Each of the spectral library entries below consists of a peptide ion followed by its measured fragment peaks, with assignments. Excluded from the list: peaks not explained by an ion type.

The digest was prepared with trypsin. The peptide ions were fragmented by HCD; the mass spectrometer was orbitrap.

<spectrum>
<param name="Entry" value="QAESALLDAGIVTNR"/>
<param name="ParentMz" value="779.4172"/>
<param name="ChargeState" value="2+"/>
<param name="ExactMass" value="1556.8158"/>
<mz>172.106 175.119 183.077 200.103 297.156 315.167 329.147 390.208 399.154 470.192 489.278 582.284 659.385 730.423 845.452 958.531 1071.615 1229.689 1358.718</mz>
<intensity>0.15 0.22 0.15 0.38 0.27 0.45 0.41 0.26 0.14 0.19 0.27 0.15 0.33 0.62 1.00 0.79 0.50 0.37 0.33</intensity>
<ann>"a2" "y1" "b2-17" "b2" "internal VTN-18" "internal VTN" "b3" "y3" "b4-17" "b5-17" "y4" "b6-18" "y6" "y7" "y8" "y9" "y10" "y12" "y13"</ann>
</spectrum>
Estimated confidence: 0.99

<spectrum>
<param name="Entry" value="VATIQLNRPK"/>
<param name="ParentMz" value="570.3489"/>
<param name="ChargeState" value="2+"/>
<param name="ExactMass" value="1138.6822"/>
<mz>129.103 143.118 147.113 171.113 187.144 215.139 254.150 272.162 367.228 369.723 434.773 485.299 511.810 514.312 520.815 627.391 738.428 755.449 868.530 969.574</mz>
<intensity>0.28 0.25 0.15 0.29 0.38 0.26 0.33 0.35 0.15 0.16 0.22 0.33 0.13 0.21 0.25 0.44 0.16 1.00 0.30 0.18</intensity>
<ann>"y1-18" "a2" "y1" "b2" "internal TI-28" "internal TI" "b3-18" "b3" "b4-18" "y6-17^2" "y7^2" "y8^2" "y9-18^2" "y4" "y9^2" "y5" "y6-17" "y6" "y7" "y8"</ann>
</spectrum>
Estimated confidence: 0.99